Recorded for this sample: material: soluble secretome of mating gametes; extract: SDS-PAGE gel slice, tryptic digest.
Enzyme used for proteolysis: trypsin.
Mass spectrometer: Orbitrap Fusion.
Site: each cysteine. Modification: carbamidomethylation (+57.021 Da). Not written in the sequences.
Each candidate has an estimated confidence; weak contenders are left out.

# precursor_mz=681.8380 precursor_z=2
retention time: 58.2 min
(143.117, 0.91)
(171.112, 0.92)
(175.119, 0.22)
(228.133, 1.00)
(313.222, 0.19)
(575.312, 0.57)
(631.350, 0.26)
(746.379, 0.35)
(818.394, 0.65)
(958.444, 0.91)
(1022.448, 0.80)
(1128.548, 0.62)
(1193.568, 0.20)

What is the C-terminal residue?
Arginine (R)

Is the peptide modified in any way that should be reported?
Yes. Modification entry: oxidation on M6.

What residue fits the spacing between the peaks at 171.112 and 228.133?
The difference is 57.021, which corresponds to glycine (G), residue mass 57.021.

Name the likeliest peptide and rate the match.
VAGLGM(+15.99)NESELAR (0.99)

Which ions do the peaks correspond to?
143.117: a2
171.112: b2
175.119: y1
228.133: b3
575.312: y5
818.394: y7
1022.448: y9